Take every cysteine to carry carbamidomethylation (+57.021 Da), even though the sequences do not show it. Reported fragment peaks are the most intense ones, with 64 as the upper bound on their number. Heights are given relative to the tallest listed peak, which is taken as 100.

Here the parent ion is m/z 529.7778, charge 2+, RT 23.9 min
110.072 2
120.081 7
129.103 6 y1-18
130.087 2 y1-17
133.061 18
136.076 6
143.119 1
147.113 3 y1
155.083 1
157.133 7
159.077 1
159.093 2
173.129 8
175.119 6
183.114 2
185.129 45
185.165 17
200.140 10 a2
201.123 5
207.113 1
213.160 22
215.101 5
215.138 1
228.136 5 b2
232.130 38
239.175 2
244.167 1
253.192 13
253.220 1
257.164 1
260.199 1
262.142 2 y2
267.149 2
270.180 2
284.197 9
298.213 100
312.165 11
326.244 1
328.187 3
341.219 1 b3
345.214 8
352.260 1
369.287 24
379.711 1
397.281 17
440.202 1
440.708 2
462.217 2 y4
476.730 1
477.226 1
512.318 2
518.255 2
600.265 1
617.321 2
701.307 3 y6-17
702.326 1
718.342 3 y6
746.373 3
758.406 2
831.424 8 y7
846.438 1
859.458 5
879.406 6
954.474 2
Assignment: NLIQQAEDK
Reliability: probable, 90%
Elemental formula: C44H75N13O17
Calculated monoisotopic mass: 1057.5404 Da
Precursor mass error: +0.6 ppm
Intensity explained: 9%
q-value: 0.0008
Source protein: Laminin subunit alpha-3 (lama3, A0A8M9Q7C5)
Location: 653-661
Residues whose order the peaks leave open: N1-L2, A6-E7

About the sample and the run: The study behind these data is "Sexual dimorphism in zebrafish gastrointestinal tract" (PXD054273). The sample originates from Danio rerio. Digest: trypsin. These are HCD spectra acquired on Q Exactive HF.